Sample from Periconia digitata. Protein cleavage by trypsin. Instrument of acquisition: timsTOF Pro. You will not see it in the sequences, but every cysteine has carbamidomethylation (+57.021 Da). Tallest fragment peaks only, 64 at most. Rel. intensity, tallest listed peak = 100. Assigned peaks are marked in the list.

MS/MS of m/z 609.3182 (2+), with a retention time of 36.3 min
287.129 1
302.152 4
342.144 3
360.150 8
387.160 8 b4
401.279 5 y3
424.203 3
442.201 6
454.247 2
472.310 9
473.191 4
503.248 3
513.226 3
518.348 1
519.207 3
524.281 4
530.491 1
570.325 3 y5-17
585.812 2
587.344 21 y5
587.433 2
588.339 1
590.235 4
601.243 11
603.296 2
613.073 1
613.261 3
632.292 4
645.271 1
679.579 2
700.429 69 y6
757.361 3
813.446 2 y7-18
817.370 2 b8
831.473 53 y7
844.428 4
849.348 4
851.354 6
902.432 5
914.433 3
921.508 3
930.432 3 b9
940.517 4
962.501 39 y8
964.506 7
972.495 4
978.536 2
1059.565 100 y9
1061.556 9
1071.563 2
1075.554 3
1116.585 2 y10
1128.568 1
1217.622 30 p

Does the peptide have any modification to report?
No modifications to list.

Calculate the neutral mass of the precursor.
That works out to 1216.622 Da: (m/z − 1.00728) × 2.

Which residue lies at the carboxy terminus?
Arginine, written R.

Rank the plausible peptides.
* TGPMMLDALIR: 99%